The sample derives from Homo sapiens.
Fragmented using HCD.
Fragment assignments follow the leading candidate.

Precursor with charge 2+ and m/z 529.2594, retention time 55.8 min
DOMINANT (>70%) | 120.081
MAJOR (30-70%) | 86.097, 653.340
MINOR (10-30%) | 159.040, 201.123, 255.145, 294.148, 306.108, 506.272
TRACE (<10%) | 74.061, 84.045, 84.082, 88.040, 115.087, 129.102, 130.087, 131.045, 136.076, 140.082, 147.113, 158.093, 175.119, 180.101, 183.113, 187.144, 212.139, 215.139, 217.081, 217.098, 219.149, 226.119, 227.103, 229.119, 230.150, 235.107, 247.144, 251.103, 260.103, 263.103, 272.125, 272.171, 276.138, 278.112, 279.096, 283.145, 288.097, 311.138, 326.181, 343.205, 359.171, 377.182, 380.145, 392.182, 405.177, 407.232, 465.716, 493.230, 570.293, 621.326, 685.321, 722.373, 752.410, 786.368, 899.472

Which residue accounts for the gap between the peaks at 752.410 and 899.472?
Observed 147.062, residue mass 147.068, matched to phenylalanine (F).

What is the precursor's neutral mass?
1056.504 Da, which is the difference m/z − 1.00728 multiplied by 2.

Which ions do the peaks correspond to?
88.040 = imm. D; 120.081 = imm. F; 131.045 = a1; 136.076 = imm. Y; 158.093 = y1-17; 159.040 = b1; 175.119 = y1; 219.149 = int(FV-28); 235.107 = int(YA); 247.144 = int(FV); 255.145 = y2-17; 272.171 = y2; 278.112 = a2; 283.145 = int(FY-28); 288.097 = b2-18; 306.108 = b2; 311.138 = int(FY); 326.181 = y3-17; 343.205 = y3; 377.182 = a3; 405.177 = b3; 506.272 = y4; 653.340 = y5; 752.410 = y6; 899.472 = y7

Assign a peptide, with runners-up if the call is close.
(carb)-DFVFYAPR
Certainty: 0.99

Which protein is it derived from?
Moesin (MSN, P26038), residues 266 to 273 (other genes whose proteins hold it: 2).

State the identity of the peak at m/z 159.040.
The m/z 159.040 peak is b1, meaning the first residue (D), charge 1+.

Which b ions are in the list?
b1, b2 and b3.